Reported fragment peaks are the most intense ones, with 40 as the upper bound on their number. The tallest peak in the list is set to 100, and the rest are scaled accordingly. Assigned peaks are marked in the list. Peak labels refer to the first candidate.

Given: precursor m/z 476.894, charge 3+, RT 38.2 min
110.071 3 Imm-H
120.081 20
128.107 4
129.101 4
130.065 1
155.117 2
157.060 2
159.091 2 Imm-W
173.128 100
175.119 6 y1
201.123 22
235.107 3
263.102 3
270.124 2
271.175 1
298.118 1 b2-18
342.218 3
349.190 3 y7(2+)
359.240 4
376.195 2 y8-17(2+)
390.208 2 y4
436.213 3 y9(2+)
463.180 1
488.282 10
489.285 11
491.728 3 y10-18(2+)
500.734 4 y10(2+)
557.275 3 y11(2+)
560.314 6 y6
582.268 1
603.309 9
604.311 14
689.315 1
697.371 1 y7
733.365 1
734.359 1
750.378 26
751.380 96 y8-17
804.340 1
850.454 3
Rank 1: EWIECAHGIGGTR [firm, 99%]
Modifications: none | Explained intensity: 35% | Protein's organism: Mus musculus | Order not fixed by the main ion series: E1-W2, C5-A6, G8-I9, G10-T12

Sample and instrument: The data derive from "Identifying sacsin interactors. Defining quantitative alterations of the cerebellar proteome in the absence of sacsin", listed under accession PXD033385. Species listed for the study: Homo sapiens and Mus musculus. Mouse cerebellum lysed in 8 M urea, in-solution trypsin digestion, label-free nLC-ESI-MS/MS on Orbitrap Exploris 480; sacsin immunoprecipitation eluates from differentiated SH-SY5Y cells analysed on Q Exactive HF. The sample: strain: C57BL/6; material: cerebellum; genotype: wild type; extract: whole tissue lysate (8 M urea); method: Orbitrap Exploris 480. Peptides were produced with trypsin as the protease. The method of fragmentation was HCD.